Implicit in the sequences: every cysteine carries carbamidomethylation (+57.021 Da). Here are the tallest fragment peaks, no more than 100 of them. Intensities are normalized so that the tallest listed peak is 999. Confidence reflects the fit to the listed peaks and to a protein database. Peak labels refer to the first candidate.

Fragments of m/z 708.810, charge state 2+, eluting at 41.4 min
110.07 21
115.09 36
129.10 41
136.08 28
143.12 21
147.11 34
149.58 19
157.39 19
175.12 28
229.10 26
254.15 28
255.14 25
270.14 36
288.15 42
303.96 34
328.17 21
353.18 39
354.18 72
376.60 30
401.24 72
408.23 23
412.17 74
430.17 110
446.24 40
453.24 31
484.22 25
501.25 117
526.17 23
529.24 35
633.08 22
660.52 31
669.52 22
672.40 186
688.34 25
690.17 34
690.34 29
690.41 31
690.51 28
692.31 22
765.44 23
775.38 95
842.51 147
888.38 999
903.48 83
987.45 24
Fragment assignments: 175.12 is y1 | 888.38 is y8 | 987.45 is y9 | 430.17 is b5 | 529.24 is b6 | 412.17 is b5-18 | 501.25 is a6 | 229.10 is int(PM) | 254.15 is int(VPG) | 328.17 is int(PMV)
Peptide: SGGPMVPGCGPNMR
Probability: 60%
Observed mass: 1415.605 Da

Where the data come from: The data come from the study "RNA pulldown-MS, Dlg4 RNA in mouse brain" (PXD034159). The origin of the sample is Mus musculus. The sample: material: brain lysate; extract: RNA pulldown eluate (biotin elution). Protease: trypsin. Data were collected on Q Exactive HF.